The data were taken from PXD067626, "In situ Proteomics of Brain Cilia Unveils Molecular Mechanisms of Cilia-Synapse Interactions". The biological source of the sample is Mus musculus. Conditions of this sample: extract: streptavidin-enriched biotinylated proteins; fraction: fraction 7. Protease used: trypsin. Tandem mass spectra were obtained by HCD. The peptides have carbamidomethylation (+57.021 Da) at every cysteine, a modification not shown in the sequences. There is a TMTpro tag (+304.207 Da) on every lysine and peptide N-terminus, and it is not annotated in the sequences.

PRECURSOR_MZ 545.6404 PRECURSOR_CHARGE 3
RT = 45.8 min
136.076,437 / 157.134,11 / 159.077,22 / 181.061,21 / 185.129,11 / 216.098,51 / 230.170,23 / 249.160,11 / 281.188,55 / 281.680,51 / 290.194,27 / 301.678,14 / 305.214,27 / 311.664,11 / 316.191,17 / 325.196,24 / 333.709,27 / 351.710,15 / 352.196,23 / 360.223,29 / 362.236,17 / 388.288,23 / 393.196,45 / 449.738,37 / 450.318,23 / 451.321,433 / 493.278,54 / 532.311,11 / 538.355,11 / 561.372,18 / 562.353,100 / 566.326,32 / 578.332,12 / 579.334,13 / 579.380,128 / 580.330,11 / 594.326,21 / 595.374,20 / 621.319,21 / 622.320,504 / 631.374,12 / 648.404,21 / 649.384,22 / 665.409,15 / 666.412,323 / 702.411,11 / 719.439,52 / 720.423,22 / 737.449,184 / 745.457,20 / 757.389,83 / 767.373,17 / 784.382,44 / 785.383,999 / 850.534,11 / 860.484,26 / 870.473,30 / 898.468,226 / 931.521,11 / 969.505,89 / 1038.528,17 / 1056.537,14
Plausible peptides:
1. GMEYLASQK	almost certain, 99%
Mods: only the fixed ones; Formula: C60[13C]14H121N13[15N]4O21S; Calculated mass: 1633.8995 Da; Precursor mass error: -0.1 ppm; Backbone bonds with an ion: 8 of 8; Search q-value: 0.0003; Neutral mass: 1633.899 Da
Annotation:
451.321: y1 +K
579.380: y2 +Q
290.194: y2^2+
666.412: y3 +S
333.709: y3^2+
737.449: y4 +A
850.534: y5 +L
362.236: b1 +G
493.278: b2 +M
622.320: b3 +E
785.383: b4 +Y
898.468: b5 +L
969.505: b6 +A
1056.537: b7 +S
561.372: y2-18
562.353: y2-17
281.680: y2-17^2+
648.404: y3-18
649.384: y3-17
325.196: y3-17^2+
719.439: y4-18
720.423: y4-17
360.223: y4-18^2+
767.373: b4-18
1038.528: b7-18
594.326: a3
757.389: a4
870.473: a5
157.134: int LA-28
159.077: int AS
185.129: int LA
216.098: int SQ
136.076: Y immonium
305.214: whole tag